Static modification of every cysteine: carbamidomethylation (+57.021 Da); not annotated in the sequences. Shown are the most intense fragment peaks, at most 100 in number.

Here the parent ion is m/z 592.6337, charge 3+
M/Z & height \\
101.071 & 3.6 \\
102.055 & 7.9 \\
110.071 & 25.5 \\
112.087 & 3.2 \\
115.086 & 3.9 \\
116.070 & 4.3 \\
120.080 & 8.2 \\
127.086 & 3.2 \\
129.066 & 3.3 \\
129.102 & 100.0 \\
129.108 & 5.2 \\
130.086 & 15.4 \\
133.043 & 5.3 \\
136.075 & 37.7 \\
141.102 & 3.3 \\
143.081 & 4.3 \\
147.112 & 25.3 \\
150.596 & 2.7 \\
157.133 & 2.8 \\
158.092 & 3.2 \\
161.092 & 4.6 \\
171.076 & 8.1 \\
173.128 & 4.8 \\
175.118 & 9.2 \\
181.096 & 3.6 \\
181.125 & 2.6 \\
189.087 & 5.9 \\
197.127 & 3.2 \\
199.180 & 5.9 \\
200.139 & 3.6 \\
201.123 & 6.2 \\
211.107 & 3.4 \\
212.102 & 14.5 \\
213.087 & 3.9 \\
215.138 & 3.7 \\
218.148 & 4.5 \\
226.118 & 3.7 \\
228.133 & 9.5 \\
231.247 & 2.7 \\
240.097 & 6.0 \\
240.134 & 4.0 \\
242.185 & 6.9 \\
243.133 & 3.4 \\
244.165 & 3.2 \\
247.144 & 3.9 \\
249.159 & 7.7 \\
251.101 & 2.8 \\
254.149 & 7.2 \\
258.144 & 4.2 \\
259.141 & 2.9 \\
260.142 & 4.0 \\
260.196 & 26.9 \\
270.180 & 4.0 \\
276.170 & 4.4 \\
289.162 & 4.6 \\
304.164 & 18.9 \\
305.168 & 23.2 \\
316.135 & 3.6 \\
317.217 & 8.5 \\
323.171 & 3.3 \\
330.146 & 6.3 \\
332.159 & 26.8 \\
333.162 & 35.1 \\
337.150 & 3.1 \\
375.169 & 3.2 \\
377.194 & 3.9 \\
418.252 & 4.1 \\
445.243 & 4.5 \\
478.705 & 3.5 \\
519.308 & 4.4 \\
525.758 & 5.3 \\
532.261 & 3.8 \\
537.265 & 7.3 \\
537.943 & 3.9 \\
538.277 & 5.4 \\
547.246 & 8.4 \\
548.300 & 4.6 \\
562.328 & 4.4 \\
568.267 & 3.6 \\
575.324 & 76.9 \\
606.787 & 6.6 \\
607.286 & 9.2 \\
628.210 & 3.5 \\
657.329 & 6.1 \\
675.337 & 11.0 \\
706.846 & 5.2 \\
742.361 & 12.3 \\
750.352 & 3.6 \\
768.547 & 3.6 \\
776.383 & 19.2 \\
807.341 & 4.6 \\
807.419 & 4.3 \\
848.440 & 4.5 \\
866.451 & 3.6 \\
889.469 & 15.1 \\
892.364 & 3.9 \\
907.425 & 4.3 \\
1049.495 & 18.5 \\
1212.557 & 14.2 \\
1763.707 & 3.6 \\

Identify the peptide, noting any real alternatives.
FVGTLNSGLW(ox)FYDLK (90%)

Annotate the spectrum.
immonium F at 120.08; y1-H2O at 129.10; y1-NH3 at 130.09; immonium Y at 136.08; y1 at 147.11; int. VGT-H2O at 240.13; y2-H2O at 242.19; b2 at 247.14; int. VGT at 258.14; y2 at 260.20; a3 at 276.17; b3 at 304.16; y4 at 538.28; b8 at 776.38; b9 at 889.47

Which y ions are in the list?
y1, y2 and y4.

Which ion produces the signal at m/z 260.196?
The signal at m/z 260.196 is annotated y2: the last 2 residues (LK), charge 1+.